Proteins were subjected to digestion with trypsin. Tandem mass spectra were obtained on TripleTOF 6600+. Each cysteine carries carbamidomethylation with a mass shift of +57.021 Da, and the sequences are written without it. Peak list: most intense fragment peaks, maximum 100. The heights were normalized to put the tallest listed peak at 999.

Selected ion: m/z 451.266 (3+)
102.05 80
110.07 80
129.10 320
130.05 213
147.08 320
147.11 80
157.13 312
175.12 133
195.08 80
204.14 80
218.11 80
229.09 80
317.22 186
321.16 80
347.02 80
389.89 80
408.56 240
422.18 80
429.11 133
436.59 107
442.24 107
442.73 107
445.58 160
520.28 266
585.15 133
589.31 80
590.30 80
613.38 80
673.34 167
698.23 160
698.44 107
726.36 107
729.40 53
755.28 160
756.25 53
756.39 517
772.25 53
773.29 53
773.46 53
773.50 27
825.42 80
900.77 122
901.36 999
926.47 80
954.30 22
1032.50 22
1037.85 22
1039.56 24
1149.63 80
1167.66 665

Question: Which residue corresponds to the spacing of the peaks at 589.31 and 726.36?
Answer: Gap 137.05: histidine (H), residue mass 137.06.

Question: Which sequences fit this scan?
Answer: AIKITVHNGDRK, probability 99%

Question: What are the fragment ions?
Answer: 110.07 (imm. H), 129.10 (y1-H2O), 147.11 (y1), 157.13 (a2), 445.58 (precursor-NH3+++), 520.28 (y9++), 589.31 (y5), 726.36 (y6), 825.42 (y7), 926.47 (y8), 1039.56 (y9), 1149.63 (y10-H2O), 1167.66 (y10)

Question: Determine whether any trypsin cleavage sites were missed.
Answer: Yes, 2; the enzyme did not cut after K3 and R11.

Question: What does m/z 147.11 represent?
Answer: The peak at m/z 147.11 is y1: the last residue (K), charge 1+.

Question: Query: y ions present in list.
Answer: y1, y5, y6, y7, y8, y9 and y10.